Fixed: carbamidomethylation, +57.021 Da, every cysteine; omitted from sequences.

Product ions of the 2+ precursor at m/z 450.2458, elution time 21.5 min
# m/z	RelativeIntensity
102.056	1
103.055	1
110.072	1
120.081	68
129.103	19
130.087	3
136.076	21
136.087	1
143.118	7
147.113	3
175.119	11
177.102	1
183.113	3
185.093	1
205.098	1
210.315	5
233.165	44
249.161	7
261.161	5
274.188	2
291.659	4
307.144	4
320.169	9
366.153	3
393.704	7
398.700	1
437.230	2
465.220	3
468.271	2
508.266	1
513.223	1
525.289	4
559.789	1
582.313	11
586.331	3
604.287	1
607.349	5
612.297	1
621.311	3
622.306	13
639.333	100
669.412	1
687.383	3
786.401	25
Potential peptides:
#1 LFGGGGHVR (99%)
Mods: none
Formula: C40H62N14O10
Monoisotopic mass: 898.4773 Da
Bond coverage: 7 of 8
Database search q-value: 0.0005
Source protein: Rna-binding protein (CD630_13110, W8W0T8)
Species: Clostridioides difficile
Residues whose order the peaks leave open: G6-H7
Fragment annotation: immonium H (110.072) | immonium F (120.081) | y1 (175.119) | internal FG-CO (177.102) | internal FG (205.098) | a2 (233.165) | b2 (261.161) | y2 (274.188) | y6^2+ (291.659) | y7^2+ (320.169) | y8^2+ (393.704) | y4 (468.271) | y5-NH3 (508.266) | y5 (525.289) | y6 (582.313) | y7-NH3 (622.306) | y7 (639.333) | y8 (786.401)

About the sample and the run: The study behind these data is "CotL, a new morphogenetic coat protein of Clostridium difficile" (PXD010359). Source species: Clostridioides difficile 630. Experimental condition: strain: 630; material: spores; extract: total spore proteins, urea 8 M. Enzyme used for proteolysis: trypsin. Which instrument and fragmentation? Q Exactive HF and HCD.